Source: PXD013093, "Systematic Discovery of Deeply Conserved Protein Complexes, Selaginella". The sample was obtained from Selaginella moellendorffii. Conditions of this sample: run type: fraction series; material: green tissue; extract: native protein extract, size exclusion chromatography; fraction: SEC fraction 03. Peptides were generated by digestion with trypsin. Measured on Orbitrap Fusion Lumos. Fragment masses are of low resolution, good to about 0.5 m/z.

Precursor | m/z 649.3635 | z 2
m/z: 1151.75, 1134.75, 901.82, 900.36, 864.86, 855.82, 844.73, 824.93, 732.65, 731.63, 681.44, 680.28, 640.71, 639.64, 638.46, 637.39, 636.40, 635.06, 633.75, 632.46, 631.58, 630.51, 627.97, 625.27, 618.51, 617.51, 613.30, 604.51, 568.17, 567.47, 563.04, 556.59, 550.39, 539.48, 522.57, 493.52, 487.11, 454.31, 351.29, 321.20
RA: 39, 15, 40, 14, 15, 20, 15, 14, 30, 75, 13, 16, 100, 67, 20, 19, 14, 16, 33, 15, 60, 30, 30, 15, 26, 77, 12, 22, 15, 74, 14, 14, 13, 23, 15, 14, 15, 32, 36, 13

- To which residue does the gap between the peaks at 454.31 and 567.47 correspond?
  The gap amounts to 113.16; the matching residue is leucine or isoleucine (L/I) at residue mass 113.08.

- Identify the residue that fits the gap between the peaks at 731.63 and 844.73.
  The step is 113.10; leucine or isoleucine (L/I) has residue mass 113.08 and matches it.

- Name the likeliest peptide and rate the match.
  [Gln->pyro-Glu]-QTIAGLNPM[Oxidation]IIK (99%)

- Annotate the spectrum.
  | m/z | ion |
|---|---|
| 617.51 | y5 |
| 731.63 | y6 |
| 844.73 | y7 |
| 901.82 | y8 |
| 487.11 | y9++ |
| 454.31 | b5 |
| 567.47 | b6 |
| 1151.75 | b11 |
| 550.39 | b6-NH3 |
| 1134.75 | b11-NH3 |
| 539.48 | a6 |
| 640.71 | parent-H2O++ |
| 618.51 | y5 M+1 |
| 732.65 | y6 M+1 |

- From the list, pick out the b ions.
  b5, b6 and b11.

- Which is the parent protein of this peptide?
  Lipoxygenase (LOX5, D8TFY6), residues 302 to 313; number of other genes with the same peptide: 2.